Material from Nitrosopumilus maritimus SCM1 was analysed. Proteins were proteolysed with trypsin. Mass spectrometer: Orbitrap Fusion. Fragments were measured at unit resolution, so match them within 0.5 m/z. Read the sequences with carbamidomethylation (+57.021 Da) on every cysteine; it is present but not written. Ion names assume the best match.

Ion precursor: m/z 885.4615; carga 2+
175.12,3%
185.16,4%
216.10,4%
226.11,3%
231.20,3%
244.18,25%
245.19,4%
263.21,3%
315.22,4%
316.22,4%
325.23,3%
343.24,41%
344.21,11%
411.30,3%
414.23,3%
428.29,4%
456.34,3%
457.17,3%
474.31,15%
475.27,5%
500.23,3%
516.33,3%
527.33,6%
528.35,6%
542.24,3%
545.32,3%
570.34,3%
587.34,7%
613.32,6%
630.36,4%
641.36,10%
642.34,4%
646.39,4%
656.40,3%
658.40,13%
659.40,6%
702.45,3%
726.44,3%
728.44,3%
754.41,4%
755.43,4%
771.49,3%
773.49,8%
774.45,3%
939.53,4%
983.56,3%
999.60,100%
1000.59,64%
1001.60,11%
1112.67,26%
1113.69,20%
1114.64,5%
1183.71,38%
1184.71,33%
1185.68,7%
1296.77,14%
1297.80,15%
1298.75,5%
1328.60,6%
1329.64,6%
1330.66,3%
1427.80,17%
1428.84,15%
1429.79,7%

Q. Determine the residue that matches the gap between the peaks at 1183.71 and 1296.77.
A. The observed gap, 113.06, agrees with the residue mass of leucine or isoleucine (L/I), 113.08.

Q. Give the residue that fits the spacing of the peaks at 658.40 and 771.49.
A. A residue mass of 113.08, that of leucine or isoleucine (L/I), matches the observed gap of 113.09.

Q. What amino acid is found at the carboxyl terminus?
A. Arginine, R.

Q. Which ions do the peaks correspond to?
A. y(1) +R = 175.12, y(4) +ELV = 516.33, y(6) +GE = 702.45, y(7) +A = 773.49, y(9) +PE = 999.60, y(10) +L = 1112.67, y(11) +A = 1183.71, y(12) +I = 1296.77, y(13) +M = 1427.80, b(2) +NE = 244.18, b(3) +V = 343.24, b(4) +M = 474.31, b(5) +I = 587.34, b(6) +A = 658.40, b(7) +L = 771.49, y(7)-H2O = 755.43, b(2)-H2O = 226.11, b(3)-H2O = 325.23, b(4)-H2O = 456.34, b(5)-NH3 = 570.34, b(6)-NH3 = 641.36, b(7)-NH3 = 754.41, a(2) = 216.10, a(3) = 315.22, a(6) = 630.36, b(4) isotope = 475.27, b(6)-NH3 isotope = 642.34, b(6) isotope = 659.40, y(7) isotope = 774.45, y(9) isotope = 1000.59, y(10) isotope = 1113.69, y(11) isotope = 1184.71, y(13) isotope = 1428.84

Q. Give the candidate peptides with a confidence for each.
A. NEVMIALPEAGEELVR
Est. probability: 0.99

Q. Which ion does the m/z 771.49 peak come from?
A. Peak at m/z 771.49, assigned b(7): the first 7 residues (NEVMIAL), charge 1+.